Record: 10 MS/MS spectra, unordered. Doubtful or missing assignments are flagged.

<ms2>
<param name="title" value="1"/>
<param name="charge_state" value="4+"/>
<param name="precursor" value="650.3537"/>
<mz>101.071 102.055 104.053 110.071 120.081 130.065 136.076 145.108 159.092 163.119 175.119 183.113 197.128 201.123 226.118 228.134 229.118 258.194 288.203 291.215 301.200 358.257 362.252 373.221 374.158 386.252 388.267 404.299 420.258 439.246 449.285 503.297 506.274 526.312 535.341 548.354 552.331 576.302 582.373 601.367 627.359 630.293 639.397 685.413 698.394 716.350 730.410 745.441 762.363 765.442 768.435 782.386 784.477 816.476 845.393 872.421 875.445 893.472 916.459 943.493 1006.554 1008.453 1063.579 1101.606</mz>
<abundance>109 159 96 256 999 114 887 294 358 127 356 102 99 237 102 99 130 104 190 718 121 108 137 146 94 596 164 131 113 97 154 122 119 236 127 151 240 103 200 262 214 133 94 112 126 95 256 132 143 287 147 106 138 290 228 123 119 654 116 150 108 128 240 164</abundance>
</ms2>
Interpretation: (itraq4)-GVPQIEVTFDIDAN(deam)GIVHVSAK(itraq4) (strong)
Precursor error: -3.4 ppm
Precursor neutral mass: 2597.386 Da
Residues whose order the peaks leave open: G1-V2, P3-Q4, V7-I16
Identified fragments:
Imm-F: 120.081
y1: 291.215
whole tag: 145.108
Imm-H: 110.071
b4: 526.312
Imm-E: 102.055
y3: 449.285
y4: 548.354
b6: 768.435
y6: 784.477
y2: 362.252
b2: 301.200
y5: 685.413
Imm-Q: 101.071
b5: 639.397

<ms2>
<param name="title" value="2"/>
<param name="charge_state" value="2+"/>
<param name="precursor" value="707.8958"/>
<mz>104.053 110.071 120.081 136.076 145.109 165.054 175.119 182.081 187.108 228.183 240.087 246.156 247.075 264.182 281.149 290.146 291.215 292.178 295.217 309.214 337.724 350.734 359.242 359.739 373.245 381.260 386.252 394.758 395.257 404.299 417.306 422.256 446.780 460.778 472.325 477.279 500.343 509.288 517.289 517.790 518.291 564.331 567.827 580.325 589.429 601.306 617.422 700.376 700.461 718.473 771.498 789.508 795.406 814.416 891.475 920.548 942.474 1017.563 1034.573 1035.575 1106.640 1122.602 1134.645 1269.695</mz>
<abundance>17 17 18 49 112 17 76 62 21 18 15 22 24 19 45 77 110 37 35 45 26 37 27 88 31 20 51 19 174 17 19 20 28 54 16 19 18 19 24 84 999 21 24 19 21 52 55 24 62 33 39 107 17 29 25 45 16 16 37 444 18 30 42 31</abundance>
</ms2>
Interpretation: (itraq4)-K(itraq4)TVTAMDVVY (very strong)
Precursor error: -0.8 ppm
Precursor neutral mass: 1413.777 Da
Residues whose order the peaks leave open: T2-V3
Identified fragments:
b7^2: 518.291
b7: 1035.575
b5^2: 395.257
whole tag: 145.109
b5: 789.508
y1: 182.081
b4-H2O: 700.461
b3: 617.422
b6^2: 460.778
b5-H2O^2: 386.252
Imm-Y: 136.076
b6: 920.548
y2: 281.149
b8: 1134.645
b5-H2O: 771.498
b4: 718.473
b8^2: 567.827
int MD: 247.075
a3: 589.429
b1: 417.306
b7-H2O^2: 509.288
b2-H2O: 500.343
Imm-M: 104.053
b7-H2O: 1017.563

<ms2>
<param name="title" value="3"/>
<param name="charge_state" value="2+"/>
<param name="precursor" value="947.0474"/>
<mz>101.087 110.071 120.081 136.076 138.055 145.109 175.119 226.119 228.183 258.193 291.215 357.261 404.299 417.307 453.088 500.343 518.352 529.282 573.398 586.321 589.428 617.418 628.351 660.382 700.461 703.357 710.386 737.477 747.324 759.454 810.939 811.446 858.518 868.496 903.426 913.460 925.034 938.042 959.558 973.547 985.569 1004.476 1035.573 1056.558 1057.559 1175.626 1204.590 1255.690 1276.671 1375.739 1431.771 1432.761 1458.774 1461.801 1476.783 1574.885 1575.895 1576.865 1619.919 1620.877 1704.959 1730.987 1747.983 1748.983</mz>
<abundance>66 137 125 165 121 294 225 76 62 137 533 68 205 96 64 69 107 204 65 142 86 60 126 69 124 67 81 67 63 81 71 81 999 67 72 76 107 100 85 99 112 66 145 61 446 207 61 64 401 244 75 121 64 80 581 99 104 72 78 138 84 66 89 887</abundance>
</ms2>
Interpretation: (itraq4)-K(itraq4)TVTAMDVVYALK(itraq4) with a sodium ion in place of a proton (+21.982 Da); the site is not settled (strong)
Precursor neutral mass: 1892.080 Da
Identified fragments:
y12: 1476.783
y1: 291.215
b7: 1057.559
y10: 1276.671
whole tag: 145.109
y11: 1375.739
y9: 1175.626
y2: 404.299
b7^2: 529.282
Imm-Y: 136.076
b9^2: 628.351
b4-H2O: 700.461
b2: 518.352
precursor-H2O^2: 938.042
y7: 973.547
b1: 417.307
a3: 589.428
b2-H2O: 500.343
b9: 1255.690
y12-H2O: 1458.774
b3: 617.418

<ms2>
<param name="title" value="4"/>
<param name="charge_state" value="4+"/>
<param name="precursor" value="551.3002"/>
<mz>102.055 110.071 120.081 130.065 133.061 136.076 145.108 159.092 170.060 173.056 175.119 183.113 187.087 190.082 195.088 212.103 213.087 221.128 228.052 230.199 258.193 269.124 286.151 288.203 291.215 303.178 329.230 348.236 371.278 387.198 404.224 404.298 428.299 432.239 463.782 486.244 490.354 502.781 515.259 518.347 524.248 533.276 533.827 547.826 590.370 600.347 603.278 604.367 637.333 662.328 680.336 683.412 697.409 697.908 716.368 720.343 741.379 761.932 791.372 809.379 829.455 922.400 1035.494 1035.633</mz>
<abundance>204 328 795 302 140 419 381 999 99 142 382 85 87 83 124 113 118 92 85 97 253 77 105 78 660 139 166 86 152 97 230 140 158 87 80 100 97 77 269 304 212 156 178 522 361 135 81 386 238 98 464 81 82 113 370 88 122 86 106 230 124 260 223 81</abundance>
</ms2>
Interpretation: (itraq4)-LAVGN(deam)GLRPAIWEEFTQR (strong)
Precursor error: +0.1 ppm
Precursor neutral mass: 2201.172 Da
Residues whose order the peaks leave open: G4-N5, G6-R8, P9-A10, E14-F15
Identified fragments:
Imm-W: 159.092
Imm-F: 120.081
b10^2: 547.826
y5: 680.336
b11^2: 604.367
y1: 175.119
whole tag: 145.108
b1: 258.193
y3: 404.224
y6: 809.379
Imm-E: 102.055
b2: 329.230
b3: 428.299
int GN(deam): 173.056
y2: 303.178
b5: 600.347
b12^2 iso1: 697.908
y6-H2O: 791.372
y2-NH3: 286.151
y5-H2O: 662.328
a1: 230.199
y3-NH3: 387.198
b13^2: 761.932
b12^2: 697.409
b8^2: 463.782

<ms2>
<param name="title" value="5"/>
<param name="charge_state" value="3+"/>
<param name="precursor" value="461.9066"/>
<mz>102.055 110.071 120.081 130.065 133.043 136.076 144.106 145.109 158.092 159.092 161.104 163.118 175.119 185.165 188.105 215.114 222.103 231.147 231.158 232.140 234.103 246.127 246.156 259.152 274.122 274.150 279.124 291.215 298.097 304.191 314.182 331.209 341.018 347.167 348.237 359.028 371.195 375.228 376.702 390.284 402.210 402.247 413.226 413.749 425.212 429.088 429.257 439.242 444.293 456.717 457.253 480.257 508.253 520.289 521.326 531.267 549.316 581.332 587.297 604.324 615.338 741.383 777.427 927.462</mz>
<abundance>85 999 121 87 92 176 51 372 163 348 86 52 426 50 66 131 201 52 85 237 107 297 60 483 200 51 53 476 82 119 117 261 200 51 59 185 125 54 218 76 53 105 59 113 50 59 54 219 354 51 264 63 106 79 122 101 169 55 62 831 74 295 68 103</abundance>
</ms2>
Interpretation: (itraq4)-NPTWHC(cam)IVGR (very strong)
Precursor error: -1.4 ppm
Precursor neutral mass: 1382.698 Da
Residues whose order the peaks leave open: P2-T3
Identified fragments:
Imm-H: 110.071
y5: 604.324
b1: 259.152
y1: 175.119
whole tag: 145.109
y4: 444.293
Imm-W: 159.092
int C(cam)I-CO: 246.127
y6: 741.383
b3: 457.253
y3: 331.209
y2: 232.140
b3-H2O: 439.242
int C(cam)I: 274.122
y1-NH3: 158.092
y2-NH3: 215.114
y6^2: 371.195
y3-NH3: 314.182
y7: 927.462
Imm-C(cam): 133.043
a1: 231.158
int HC(cam): 298.097
y5-NH3: 587.297
a3: 429.257

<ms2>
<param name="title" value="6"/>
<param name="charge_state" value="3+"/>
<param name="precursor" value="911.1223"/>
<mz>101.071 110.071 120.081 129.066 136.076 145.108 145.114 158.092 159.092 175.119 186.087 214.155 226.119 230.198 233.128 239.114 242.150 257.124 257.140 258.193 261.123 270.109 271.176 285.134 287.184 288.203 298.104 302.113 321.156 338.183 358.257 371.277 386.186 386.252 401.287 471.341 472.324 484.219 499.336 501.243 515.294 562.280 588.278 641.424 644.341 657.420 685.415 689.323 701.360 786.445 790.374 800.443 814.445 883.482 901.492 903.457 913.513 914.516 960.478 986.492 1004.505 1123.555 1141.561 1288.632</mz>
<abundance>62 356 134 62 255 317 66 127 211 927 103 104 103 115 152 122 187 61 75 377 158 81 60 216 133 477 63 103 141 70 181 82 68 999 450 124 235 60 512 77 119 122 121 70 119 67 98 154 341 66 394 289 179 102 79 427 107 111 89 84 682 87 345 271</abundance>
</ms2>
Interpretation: (itraq4)-LQIWDTAGQ(deam)ERFHTITTSYYR (moderate); (itraq4)-LQIWDTAGQERFHTITTSYYR with an M+1 precursor (very weak)
A deamidated peptide is hard to tell from a heavier isotope of the unmodified one.
Precursor neutral mass: 2730.345 Da
Identified fragments for the leading candidate:
b2: 386.252
y1: 175.119
y8: 1004.505
b3: 499.336
y7: 903.457
y6: 790.374
b1: 258.193
Imm-H: 110.071
y9: 1141.561
whole tag: 145.108
b5: 800.443
y10: 1288.632
Imm-Y: 136.076
int FH: 285.134
Imm-W: 159.092
int QI: 242.150
a2: 358.257
y5: 689.323
y2-NH3: 321.156
Imm-F: 120.081
y1-NH3: 158.092
a3: 471.341
int HT: 239.114
y9-H2O^2: 562.280
y4: 588.278
a1: 230.198
int QI-CO: 214.155
int WD: 302.113
b6-H2O: 883.482
b4: 685.415
y9-H2O: 1123.555
y8-H2O: 986.492
b6: 901.492
y3: 501.243
int FH-CO: 257.140
y2: 338.183
a4: 657.420
Imm-Q: 101.071
int AG: 129.066
y3-NH3: 484.219

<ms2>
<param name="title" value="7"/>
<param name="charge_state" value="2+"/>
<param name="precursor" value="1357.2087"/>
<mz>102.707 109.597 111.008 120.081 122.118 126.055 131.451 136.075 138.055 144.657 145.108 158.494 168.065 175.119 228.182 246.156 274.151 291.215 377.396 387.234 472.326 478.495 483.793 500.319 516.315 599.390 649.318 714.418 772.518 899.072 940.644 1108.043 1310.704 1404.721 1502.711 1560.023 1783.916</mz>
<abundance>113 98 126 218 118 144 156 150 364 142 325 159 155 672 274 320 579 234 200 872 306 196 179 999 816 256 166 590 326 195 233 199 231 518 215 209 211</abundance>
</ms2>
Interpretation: (itraq4)-ELLVDC(cam)YK(itraq4)PTEAFINDLLDR with an M+1 precursor (moderate); (itraq4)-ELLVDC(cam)YK(itraq4)PTEAFIN(deam)DLLDR (very weak)
A deamidated peptide is hard to tell from a heavier isotope of the unmodified one.
Precursor neutral mass: 2712.403 Da (M+1 peak)
Identified fragments for the leading candidate:
b3: 500.319
b2: 387.234
y4: 516.315
y1: 175.119
b5: 714.418
b1: 274.151
whole tag: 145.108
a1: 246.156
a3: 472.326
b4: 599.390
Imm-F: 120.081
Imm-Y: 136.075

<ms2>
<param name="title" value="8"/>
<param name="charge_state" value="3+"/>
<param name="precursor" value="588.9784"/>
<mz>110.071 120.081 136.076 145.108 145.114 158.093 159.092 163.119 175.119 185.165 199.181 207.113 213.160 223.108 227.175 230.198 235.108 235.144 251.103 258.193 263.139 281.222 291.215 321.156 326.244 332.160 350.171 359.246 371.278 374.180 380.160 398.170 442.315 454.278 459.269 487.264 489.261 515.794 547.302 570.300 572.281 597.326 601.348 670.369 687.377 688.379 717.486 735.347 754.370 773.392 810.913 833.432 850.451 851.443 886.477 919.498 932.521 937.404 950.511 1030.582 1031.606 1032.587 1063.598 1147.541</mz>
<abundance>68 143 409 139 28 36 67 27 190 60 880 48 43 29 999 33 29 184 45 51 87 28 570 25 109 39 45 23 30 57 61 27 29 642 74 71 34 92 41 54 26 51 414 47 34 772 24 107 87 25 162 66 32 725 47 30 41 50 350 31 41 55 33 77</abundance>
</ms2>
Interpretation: (itraq4)-LFGRPLSDYYAYR (moderate)
Precursor neutral mass: 1763.913 Da
Identified fragments:
int RPLS: 454.278
Imm-Y: 136.076
y1: 175.119
Imm-F: 120.081
whole tag: 145.108
y5: 735.347
b8^2: 515.794
y12^2: 754.370
y9: 1147.541
b9^2: 597.326
b1: 258.193
y7: 937.404
y1-NH3: 158.093
a1: 230.198
b8: 1030.582
int YYA: 398.170
y4: 572.281
y2-NH3: 321.156

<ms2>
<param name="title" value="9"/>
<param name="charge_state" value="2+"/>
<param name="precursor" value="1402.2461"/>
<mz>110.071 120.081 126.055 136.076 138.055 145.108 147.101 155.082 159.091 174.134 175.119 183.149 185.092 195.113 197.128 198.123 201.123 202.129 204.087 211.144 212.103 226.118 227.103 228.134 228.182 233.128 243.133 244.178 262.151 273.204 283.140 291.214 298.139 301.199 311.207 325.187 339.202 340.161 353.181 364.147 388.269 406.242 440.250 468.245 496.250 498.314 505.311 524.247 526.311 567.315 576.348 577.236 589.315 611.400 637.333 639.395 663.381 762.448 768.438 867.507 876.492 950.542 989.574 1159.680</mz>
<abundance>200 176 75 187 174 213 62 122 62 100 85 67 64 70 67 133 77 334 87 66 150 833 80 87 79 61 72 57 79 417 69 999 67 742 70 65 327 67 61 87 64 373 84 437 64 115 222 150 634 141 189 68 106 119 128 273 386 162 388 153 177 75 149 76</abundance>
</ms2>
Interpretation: (itraq4)-GVPQIEVTFDIDAN(deam)GILNVSAVDK(itraq4) (strong)
Precursor error: -4.2 ppm
Precursor neutral mass: 2802.478 Da
Residues whose order the peaks leave open: P3-Q4, T8-N14, G15-I16
Identified fragments:
y1: 291.214
int PQ: 226.118
b2: 301.199
b4: 526.311
int PQIE: 468.245
a2: 273.204
b6: 768.438
y5: 663.381
y2: 406.242
b1: 202.129
int PQI: 339.202
b5: 639.395
y3: 505.311
whole tag: 145.108
y4: 576.348
y7: 876.492
Imm-F: 120.081
y6: 762.448
b7: 867.507
y8: 989.574
int PQIEV: 567.315
int PQ-CO: 198.123
a5: 611.400
a4: 498.314
a1: 174.134
int LN: 228.134
int VT: 201.123
y10: 1159.680
b8-H2O: 950.542
int IE: 243.133
int VP: 197.128
int VPQ: 325.187

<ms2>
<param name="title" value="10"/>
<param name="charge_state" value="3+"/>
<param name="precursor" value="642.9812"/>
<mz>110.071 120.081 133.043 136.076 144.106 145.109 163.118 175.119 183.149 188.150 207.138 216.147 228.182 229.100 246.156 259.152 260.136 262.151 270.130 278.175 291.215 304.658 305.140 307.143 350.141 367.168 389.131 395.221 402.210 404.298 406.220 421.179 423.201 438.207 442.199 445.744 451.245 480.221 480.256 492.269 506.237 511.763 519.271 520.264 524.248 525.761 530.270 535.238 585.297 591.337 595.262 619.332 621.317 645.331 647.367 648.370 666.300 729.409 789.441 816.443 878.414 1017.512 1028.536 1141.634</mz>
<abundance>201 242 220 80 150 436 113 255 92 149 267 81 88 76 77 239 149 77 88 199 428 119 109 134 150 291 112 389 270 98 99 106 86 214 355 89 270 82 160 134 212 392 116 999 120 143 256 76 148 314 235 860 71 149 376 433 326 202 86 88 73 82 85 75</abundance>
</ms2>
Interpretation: (itraq4)-C(cam)HPPLC(cam)SNSPIC(cam)IAR with an M+1 precursor (strong)
Precursor neutral mass: 1925.922 Da (M+1 peak)
Residues whose order the peaks leave open: P4-C6, S7-N8, P10-I11, C12-I13
Identified fragments:
whole tag: 145.109
b2: 442.199
y1: 175.119
Imm-C(cam): 133.043
y6: 729.409
Imm-H: 110.071
y4^2: 260.136
y4: 519.271
b1: 305.140
y7: 816.443
b3^2: 270.130
y9: 1017.512
y2: 246.156

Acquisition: Species sampled: Mus musculus. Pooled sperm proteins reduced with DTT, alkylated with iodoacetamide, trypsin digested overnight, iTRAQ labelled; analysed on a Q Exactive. Digestion was done with trypsin. Instrument: Q Exactive.